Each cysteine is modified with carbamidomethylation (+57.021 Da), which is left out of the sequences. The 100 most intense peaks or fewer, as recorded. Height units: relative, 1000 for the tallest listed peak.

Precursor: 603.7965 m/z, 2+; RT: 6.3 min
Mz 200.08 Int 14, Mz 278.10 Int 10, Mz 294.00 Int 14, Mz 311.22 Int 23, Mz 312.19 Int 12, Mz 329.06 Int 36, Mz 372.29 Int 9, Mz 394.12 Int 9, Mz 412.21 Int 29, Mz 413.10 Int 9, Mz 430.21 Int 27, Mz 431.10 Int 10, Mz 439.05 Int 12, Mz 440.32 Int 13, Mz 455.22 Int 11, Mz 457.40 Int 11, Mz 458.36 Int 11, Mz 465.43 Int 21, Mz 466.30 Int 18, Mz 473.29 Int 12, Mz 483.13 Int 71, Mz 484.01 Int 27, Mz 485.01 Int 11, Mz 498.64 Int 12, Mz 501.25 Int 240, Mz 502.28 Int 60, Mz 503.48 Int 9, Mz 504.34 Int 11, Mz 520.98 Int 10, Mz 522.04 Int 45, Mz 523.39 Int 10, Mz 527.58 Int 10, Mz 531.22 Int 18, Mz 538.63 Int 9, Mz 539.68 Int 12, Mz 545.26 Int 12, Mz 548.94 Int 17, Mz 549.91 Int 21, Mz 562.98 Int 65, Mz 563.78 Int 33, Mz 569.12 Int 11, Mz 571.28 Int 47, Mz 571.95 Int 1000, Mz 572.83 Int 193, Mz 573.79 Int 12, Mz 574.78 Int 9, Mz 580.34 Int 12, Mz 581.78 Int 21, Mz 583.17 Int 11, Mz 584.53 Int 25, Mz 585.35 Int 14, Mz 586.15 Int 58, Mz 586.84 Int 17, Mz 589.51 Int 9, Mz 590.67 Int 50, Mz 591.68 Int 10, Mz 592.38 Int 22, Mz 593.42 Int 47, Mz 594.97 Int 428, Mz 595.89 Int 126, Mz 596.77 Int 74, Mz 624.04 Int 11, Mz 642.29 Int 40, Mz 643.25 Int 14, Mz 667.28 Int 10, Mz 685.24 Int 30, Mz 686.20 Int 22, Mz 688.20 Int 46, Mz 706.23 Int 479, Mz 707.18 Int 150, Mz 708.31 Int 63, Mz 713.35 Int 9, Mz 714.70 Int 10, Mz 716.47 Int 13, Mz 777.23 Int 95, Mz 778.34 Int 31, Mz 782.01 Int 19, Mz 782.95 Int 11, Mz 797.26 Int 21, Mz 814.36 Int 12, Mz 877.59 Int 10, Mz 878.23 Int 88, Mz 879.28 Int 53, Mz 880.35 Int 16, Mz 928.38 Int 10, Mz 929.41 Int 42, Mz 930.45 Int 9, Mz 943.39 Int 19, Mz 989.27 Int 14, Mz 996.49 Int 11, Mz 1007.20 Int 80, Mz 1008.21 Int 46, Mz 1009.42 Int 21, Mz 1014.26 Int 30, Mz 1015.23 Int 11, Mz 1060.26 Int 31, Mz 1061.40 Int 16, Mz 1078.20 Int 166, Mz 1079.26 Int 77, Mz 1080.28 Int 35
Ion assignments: 329.06 (b3), 412.21 (b4-18), 430.21 (b4), 431.10 (b4 13C), 483.13 (b5-18), 501.25 (b5), 502.28 (b5 13C), 522.04 (y4), 594.97 (precursor-18(2+)), 685.24 (b7), 688.20 (y6-18), 706.23 (y6), 707.18 (y6 13C), 777.23 (y7), 778.34 (y7 13C), 878.23 (y8), 879.28 (y8 13C), 929.41 (b9), 930.45 (b9 13C), 1007.20 (y9), 1008.21 (y9 13C), 1078.20 (y10), 1079.26 (y10 13C)
Matches: {"KAETAPSPM[+15.9949]MK": 0.90, "KAETAPSPMM[+15.9949]K": 0.05}
Modifications: oxidation on M9; Calculated mass: 1205.5784 Da; Mass error: +0.0 ppm; Matched intensity: 46%; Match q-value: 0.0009; Precursor neutral mass: 1205.578 Da

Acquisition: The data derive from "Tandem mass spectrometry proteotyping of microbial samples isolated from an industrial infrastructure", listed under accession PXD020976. Microbial isolates from water of two industrial radionuclide storage pools were cultured and identified by tandem mass spectrometry proteotyping (phylopeptidomics). Each isolate proteome was analysed to determine its taxonomy, with no experimental comparison between conditions. Digestion of the proteins employed trypsin. Run on LTQ Orbitrap. Fragment m/z values are accurate only to about 0.5.